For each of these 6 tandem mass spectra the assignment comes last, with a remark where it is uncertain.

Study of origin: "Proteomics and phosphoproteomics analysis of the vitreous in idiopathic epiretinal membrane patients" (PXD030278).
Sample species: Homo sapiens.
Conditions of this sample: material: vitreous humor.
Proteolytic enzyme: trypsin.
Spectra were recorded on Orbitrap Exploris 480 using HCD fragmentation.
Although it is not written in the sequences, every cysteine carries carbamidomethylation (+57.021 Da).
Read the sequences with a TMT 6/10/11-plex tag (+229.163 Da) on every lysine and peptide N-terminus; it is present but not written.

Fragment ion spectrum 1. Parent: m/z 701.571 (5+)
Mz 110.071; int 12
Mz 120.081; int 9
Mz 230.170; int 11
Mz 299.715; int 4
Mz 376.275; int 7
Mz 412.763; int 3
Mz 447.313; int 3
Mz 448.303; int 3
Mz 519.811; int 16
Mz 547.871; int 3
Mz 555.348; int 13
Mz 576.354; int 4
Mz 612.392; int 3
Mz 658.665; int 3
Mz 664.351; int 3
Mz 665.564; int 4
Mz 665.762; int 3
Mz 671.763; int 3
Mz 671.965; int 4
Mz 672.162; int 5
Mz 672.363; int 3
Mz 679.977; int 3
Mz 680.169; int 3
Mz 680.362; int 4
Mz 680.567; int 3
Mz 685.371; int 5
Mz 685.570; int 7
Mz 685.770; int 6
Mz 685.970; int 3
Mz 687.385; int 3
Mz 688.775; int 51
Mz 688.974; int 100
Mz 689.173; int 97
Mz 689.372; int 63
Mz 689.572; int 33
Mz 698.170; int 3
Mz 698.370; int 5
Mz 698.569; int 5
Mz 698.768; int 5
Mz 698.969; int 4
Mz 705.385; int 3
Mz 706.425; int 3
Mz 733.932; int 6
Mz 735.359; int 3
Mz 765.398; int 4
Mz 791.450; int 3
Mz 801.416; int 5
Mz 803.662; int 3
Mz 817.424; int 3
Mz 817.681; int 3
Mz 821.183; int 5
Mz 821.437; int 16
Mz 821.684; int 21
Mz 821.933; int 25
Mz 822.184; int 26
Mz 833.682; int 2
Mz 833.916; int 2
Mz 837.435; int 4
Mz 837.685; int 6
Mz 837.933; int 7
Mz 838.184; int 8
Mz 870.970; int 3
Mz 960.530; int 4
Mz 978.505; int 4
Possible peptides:
#1 LVRPEVDVM[Oxidation]CTAFHDNEETFLKK and a sodium ion in place of a proton (+21.982 Da), position not fixed by the fragments [0.40]
Peaks accounted for: 688.97: parent-CH4SO^5+ iso1; 689.17: parent-CH4SO^5+ iso2; 689.37: parent-CH4SO^5+ iso3; 688.78: parent-CH4SO^5+; 519.81: b(7)^2+; 110.07: Imm-H; 230.17: tag ion; 120.08: Imm-F; 376.28: y(1); 733.93: y(8)^2+; 698.57: parent-NH3^5+ iso2; 698.37: parent-NH3^5+ iso1; 698.77: parent-NH3^5+ iso3; 299.72: b(3)^2+; 412.76: b(5)^2+; 547.87: y(5)^2+; 698.17: parent-NH3^5+; 870.97: y(10)^2+; 612.39: y(6)^2+

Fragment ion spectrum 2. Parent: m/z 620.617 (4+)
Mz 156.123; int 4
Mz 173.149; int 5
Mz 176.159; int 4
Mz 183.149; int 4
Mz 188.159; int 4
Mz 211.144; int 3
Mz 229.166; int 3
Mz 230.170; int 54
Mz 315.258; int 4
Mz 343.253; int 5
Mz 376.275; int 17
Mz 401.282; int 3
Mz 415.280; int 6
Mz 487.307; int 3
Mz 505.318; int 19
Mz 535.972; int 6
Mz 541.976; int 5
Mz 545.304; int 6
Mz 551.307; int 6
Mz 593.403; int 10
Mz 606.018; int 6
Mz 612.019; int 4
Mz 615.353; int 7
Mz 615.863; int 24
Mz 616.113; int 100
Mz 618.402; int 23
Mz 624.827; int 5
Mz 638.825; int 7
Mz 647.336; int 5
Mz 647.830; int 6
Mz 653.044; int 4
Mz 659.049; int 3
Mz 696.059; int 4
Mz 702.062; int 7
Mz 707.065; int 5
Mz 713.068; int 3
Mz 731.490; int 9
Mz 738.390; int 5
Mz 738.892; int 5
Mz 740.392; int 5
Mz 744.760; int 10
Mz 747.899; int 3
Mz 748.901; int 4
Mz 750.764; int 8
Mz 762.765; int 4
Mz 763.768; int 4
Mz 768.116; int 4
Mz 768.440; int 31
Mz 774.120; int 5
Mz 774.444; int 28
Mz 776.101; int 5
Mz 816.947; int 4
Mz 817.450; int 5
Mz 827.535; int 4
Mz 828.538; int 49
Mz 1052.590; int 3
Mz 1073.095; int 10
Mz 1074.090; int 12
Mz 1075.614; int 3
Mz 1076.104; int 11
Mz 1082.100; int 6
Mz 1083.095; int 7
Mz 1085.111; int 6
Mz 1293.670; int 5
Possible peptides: not identified

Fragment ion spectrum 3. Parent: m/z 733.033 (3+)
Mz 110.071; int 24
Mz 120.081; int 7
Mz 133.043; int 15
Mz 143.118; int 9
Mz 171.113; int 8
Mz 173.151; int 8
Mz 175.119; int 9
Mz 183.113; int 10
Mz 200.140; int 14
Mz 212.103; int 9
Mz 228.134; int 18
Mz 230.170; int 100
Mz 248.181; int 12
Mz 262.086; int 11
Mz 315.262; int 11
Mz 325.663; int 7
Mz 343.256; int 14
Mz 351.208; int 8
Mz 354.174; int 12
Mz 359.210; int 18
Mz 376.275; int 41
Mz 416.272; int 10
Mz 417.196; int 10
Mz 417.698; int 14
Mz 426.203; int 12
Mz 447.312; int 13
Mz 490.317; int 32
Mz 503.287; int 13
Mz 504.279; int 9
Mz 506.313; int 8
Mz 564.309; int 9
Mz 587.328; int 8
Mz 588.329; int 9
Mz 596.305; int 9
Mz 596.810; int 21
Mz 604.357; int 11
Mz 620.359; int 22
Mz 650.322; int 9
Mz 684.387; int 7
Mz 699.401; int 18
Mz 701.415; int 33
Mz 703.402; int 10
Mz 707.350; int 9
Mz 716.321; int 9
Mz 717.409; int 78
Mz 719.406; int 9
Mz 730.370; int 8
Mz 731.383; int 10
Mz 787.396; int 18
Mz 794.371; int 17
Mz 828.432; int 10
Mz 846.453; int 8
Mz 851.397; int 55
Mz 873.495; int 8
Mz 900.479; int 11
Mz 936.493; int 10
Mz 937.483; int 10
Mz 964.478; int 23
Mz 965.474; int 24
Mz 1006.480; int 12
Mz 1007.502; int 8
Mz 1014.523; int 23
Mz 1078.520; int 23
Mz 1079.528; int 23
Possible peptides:
#1 LCM[Oxidation]GSGLNLCEP[Oxidation]NNK [0.75]
Peaks accounted for: 230.17: tag ion; 717.41: y(4); 851.40: b(6); 376.28: y(1); 490.32: y(2); 965.47: b(7) iso1; 964.48: b(7); 1014.52: b(8)-CH4SO; 1079.53: b(8) iso1; 1078.52: b(8); 787.40: b(6)-CH4SO; 699.40: y(4)-H2O; 359.21: y(4)^2+; 794.37: b(5); 133.04: Imm-C(cam); 343.26: b(1); 503.29: b(2); 1006.48: y(6); 900.48: b(7)-CH4SO; 315.26: a(1); 604.36: y(3); 828.43: y(5)-H2O; 650.32: b(3); 707.35: b(4); 846.45: y(5); 730.37: b(5)-CH4SO; 587.33: y(3)-NH3

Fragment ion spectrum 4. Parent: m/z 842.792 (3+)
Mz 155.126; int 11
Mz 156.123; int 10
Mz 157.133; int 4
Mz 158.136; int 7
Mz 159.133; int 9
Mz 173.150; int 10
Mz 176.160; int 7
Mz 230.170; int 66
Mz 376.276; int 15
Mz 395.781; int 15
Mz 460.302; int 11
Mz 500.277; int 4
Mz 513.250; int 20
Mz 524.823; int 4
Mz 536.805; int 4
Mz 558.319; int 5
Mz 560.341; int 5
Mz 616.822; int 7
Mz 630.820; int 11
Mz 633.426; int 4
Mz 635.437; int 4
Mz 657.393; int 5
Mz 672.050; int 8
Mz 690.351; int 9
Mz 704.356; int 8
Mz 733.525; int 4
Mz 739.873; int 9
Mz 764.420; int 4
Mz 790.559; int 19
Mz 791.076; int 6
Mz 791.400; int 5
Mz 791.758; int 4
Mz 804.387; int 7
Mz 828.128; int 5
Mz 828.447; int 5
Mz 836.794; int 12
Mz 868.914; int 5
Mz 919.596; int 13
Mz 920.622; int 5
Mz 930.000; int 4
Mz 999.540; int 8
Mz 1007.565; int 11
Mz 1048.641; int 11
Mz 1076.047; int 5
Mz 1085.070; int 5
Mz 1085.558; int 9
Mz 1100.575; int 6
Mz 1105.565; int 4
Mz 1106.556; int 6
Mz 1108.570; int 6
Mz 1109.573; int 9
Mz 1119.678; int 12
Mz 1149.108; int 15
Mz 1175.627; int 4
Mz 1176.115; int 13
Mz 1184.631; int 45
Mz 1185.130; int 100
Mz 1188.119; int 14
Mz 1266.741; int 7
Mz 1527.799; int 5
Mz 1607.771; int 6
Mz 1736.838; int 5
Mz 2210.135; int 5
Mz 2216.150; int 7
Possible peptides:
#1 AD[Dehydrated]DKETCFAEEGKK [0.45]
#2 ADD[Dehydrated]KETCFAEEGKK [0.45]
Organism: Homo sapiens
Peaks accounted for, taking the likeliest candidate: 230.17: tag ion; 513.25: b(3); 790.56: y(3); 395.78: y(3)^2+; 376.28: y(1); 919.60: y(4); 1119.68: y(6); 836.79: parent-H2O^3+; 1007.57: y(11)^2+; 1048.64: y(5); 630.82: b(7)^2+; 460.30: y(4)^2+; 739.87: b(9)^2+; 672.05: y(11)^3+; 704.36: b(8)^2+; 999.54: b(5); 804.39: b(10)^2+; 1266.74: y(7); 1607.77: b(10); 560.34: y(6)^2+; 1736.84: b(11); 1076.05: b(13)^2+; 1527.80: y(9); 868.91: b(11)^2+; 524.82: y(5)^2+; 764.42: y(9)^2+; 500.28: b(5)^2+; 733.53: y(2)

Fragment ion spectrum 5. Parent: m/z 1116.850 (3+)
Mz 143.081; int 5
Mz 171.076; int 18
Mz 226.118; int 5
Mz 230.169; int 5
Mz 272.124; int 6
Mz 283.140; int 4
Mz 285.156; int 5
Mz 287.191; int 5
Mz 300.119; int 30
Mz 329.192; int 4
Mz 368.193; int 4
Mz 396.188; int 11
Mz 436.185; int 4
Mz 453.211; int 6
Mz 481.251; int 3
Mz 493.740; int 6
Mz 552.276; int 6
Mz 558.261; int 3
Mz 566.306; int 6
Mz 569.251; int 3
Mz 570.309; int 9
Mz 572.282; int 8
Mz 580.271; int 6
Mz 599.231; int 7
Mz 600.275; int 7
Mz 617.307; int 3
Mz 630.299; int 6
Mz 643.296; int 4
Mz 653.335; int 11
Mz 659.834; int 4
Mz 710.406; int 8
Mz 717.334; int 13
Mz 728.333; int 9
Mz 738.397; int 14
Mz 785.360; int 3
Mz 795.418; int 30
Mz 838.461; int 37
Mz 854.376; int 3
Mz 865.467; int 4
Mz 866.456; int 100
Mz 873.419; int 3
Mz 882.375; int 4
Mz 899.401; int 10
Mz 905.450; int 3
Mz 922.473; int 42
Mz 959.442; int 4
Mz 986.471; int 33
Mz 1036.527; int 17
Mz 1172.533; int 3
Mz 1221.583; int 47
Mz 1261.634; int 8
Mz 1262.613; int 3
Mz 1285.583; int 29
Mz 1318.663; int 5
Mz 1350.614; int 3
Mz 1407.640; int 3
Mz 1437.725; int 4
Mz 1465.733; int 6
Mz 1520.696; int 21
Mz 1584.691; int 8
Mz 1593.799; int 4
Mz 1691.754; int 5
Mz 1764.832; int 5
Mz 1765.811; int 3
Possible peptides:
#1 GP[Oxidation]P[Oxidation]GPAGAP[Oxidation]GPQGFQGNP[Oxidation]GEP[Oxidation]GEP[Oxidation]GVSGPM[Oxidation]GPR [0.60]
#2 GP[Oxidation]P[Oxidation]GPAGAP[Oxidation]GPQGFQGNP[Oxidation]GEP[Oxidation]GEP[Oxidation]GVSGP[Oxidation]MGPR [0.10]
Peaks accounted for, taking the likeliest candidate: 866.46: b(8); 1221.58: y(13)-CH4SO; 922.47: y(10)-CH4SO; 838.46: a(8); 986.47: y(10); 795.42: b(7); 300.12: int. P[Oxidation]GE; 1285.58: y(13); 1520.70: y(16)-CH4SO; 171.08: int. P[Oxidation]G; 1036.53: b(10); 738.40: b(6); 717.33: y(7); 396.19: int. P[Oxidation]GPQ; 653.34: y(7)-CH4SO; 570.31: b(4); 710.41: a(6); 1584.69: y(16); 1261.63: b(12); 599.23: int. P[Oxidation]GEP[Oxidation]GE; 600.28: int. P[Oxidation]GPQGF; 630.30: y(6); 453.21: int. P[Oxidation]GPQG; 566.31: y(6)-CH4SO; 493.74: y(10)^2+; 1465.73: b(14); 287.19: b(1); 226.12: int. PQ; 1318.66: b(13); 1764.83: b(17); 143.08: int. P[Oxidation]G-CO; 1691.75: y(18)-CH4SO; 230.17: tag ion; 329.19: y(3); 1437.73: a(14); 283.14: int. GPQ; 643.30: y(13)^2+; 1407.64: y(15)-CH4SO; 558.26: y(11)^2+; 1172.53: y(12); 873.42: y(9)

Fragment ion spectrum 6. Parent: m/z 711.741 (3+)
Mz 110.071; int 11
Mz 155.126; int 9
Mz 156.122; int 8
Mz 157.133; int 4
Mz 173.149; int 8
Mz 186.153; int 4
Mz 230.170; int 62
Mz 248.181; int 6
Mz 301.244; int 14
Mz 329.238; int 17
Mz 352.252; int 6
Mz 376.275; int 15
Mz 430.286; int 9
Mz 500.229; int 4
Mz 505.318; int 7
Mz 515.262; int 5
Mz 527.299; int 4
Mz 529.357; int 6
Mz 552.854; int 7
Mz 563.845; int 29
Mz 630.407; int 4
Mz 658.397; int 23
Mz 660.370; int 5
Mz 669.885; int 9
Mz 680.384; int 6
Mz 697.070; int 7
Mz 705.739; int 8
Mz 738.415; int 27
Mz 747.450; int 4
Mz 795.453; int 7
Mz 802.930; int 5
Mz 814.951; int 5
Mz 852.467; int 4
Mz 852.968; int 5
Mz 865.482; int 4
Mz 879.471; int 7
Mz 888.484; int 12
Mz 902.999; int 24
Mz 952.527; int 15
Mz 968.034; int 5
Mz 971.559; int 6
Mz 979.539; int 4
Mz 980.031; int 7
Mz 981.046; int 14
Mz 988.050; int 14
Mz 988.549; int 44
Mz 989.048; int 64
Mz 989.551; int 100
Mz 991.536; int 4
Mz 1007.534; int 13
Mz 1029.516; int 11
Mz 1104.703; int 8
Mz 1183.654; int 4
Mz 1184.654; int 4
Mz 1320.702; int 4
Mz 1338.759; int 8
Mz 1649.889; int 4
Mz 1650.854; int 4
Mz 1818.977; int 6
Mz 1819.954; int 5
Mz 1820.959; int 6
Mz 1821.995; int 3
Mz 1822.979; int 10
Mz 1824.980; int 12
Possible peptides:
#1 VTVEHPDKLEEK with a sodium ion in place of a proton (+21.982 Da) (unlocalised) [0.90]
Organism: Escherichia coli
Peaks accounted for: 230.17: tag ion; 738.42: y(8)^2+; 903.00: y(11)^2+; 658.40: b(4); 329.24: b(1); 376.28: y(1); 301.24: a(1); 110.07: Imm-H; 1029.52: b(7); 430.29: b(2); 669.89: y(7)^2+; 705.74: parent-H2O^3+; 1104.70: y(5); 1338.76: y(7); 795.45: b(5); 552.85: y(5)^2+; 879.47: b(11)^2+; 505.32: y(2); 529.36: b(3); 515.26: b(7)^2+; 814.95: b(10)^2+; 852.97: y(10)^2+ iso1; 802.93: y(9)^2+; 852.47: y(10)^2+; 747.45: y(4)